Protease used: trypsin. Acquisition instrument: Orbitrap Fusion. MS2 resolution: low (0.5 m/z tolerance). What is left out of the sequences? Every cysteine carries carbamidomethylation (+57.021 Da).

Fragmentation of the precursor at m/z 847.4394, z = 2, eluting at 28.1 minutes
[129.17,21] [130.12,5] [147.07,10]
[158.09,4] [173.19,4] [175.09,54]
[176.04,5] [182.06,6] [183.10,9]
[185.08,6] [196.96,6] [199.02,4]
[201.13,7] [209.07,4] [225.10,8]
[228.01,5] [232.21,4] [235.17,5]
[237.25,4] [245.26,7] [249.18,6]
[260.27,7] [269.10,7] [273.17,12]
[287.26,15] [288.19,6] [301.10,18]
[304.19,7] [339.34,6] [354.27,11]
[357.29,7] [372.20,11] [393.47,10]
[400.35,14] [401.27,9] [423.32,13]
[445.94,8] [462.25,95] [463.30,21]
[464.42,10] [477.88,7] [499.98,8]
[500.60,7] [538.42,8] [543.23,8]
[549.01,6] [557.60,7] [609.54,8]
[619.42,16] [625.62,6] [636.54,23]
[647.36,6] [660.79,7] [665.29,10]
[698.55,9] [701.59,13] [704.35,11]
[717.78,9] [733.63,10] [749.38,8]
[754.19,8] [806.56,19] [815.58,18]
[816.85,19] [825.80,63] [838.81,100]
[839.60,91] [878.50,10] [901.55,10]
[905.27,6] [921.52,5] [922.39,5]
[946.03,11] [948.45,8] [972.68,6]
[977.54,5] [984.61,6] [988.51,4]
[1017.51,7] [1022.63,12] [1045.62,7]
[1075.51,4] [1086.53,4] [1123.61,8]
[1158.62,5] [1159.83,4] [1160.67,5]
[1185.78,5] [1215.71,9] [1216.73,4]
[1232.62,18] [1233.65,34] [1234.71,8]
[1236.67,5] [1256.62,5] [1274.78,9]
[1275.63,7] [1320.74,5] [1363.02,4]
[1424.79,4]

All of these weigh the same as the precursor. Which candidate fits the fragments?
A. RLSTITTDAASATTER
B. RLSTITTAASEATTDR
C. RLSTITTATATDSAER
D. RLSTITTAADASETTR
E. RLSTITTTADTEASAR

Pick C, RLSTITTATATDSAER. Matched b and y fragment ions: 9 for A, 7 for B, 13 for C, 7 for D and 9 for E.

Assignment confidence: 99%
Fragment matches:
129.17 → a1
158.09 → y1-17
175.09 → y1
304.19 → y2
339.34 → b3-18
357.29 → b3
462.25 → y4
463.30 → y4 iso1
749.38 → y7
838.81 → p-18^2+
921.52 → y9
1022.63 → y10
1123.61 → y11
1215.71 → b12-17
1216.73 → b12-17 iso1
1232.62 → b12
1236.67 → y12
1320.74 → y13-17
1424.79 → y14